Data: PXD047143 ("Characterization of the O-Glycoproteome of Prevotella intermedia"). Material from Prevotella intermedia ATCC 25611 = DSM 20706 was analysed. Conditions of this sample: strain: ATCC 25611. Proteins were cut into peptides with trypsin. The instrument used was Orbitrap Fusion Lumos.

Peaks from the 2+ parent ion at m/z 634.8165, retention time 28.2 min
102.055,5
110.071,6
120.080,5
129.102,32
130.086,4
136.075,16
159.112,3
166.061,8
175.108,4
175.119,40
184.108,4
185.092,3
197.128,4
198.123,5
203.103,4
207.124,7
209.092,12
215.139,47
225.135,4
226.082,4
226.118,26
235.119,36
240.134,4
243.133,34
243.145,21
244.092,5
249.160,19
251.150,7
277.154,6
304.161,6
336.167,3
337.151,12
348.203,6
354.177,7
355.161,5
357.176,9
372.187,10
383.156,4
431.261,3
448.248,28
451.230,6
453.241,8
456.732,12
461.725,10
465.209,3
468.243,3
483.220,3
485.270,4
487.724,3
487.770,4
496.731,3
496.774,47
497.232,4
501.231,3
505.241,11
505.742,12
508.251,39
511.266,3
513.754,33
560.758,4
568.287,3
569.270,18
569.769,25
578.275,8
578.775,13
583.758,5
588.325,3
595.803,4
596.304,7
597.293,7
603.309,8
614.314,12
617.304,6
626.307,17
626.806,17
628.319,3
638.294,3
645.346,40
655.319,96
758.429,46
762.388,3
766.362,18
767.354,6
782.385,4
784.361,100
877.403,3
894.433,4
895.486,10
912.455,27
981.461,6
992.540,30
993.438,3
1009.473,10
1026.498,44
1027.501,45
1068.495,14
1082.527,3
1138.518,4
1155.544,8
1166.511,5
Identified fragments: 175.119 [y1 +R], 304.161 [y2 +E], 451.230 [y3 +F], 508.251 [y4 +G], 655.319 [y5 +F], 784.361 [y6 +E], 912.455 [y7 +K], 456.732 [y7++], 1026.498 [y8 +N], 513.754 [y8++], 1155.544 [y9 +E], 578.275 [y9++], 243.133 [b2 +LE], 357.176 [b3 +N], 485.270 [b4 +K], 614.314 [b5 +E], 638.294 [y5-NH3], 1009.473 [y8-NH3], 505.241 [y8-NH3++], 1138.518 [y9-NH3], 569.270 [y9-H2O++], 468.243 [b4-NH3], 596.304 [b5-H2O], 597.293 [b5-NH3], 372.187 [b6-H2O++], 215.139 [a2], 626.307 [precursor-NH3++], 226.082 [internal EN-H2O], 243.145 [internal NK], 244.092 [internal EN], 501.231 [internal ENKE], 102.055 [imm. E], 120.080 [imm. F], 505.742 [y8-NH3++ isotope], 569.769 [y9-H2O++ isotope], 626.806 [precursor-NH3++ isotope], 1027.501 [y8 isotope]
Proposed sequence: LENKEFGFER (confident, 99%)
Mods: none
Share of listed intensity explained: 55%
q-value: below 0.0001
Probably mixed in: IYPHLGYIHR, charge 2, m/z 634.85; its peaks: 277.154 [b2], 511.266 [b4], 588.325 [y4], 645.346 [y5], 758.429 [y6], 895.486 [y7], 992.540 [y8]